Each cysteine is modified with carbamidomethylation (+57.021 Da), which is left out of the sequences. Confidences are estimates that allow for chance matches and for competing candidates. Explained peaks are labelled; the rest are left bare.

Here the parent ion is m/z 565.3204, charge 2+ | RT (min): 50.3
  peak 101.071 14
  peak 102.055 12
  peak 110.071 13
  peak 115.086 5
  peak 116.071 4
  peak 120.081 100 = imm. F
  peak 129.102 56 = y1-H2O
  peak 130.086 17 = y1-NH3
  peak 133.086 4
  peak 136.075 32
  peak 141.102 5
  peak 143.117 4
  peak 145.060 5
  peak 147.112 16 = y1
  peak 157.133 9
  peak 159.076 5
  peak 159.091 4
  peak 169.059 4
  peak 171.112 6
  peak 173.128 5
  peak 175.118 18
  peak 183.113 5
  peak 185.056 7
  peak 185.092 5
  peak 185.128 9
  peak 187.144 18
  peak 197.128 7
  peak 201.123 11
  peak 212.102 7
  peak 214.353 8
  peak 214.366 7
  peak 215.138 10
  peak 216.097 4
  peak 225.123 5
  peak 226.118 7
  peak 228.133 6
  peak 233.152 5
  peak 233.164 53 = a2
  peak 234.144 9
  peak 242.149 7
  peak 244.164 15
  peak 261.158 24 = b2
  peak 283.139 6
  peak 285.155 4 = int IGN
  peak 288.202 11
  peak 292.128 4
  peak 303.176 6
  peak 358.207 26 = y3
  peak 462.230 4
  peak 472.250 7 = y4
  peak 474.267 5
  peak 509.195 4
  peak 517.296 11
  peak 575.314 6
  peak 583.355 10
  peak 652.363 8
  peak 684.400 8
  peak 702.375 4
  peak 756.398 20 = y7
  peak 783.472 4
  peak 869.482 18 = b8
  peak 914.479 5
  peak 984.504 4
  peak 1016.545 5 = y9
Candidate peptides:
* LFIGNLNPNK [almost certain]
Modifications: none
Formula: C52H84N14O14
Monoisotopic mass: 1128.6291 Da
Matched intensity: 46%
Bonds covered: 7 of 9
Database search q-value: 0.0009
Organism: Mus musculus
Observed mass: 1128.626 Da

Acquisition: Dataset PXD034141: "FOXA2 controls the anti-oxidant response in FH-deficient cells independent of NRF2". organism=Mus musculus. The sample: strain: Fh1-/- clone 1 cell line; material: cells; genotype: Fh1 knockout; time: 48 hours culture; extract: RIME immunoprecipitation, on-bead tryptic digest. The enzyme used for digestion was trypsin. Instrument: Q Exactive HF; fragmentation: HCD.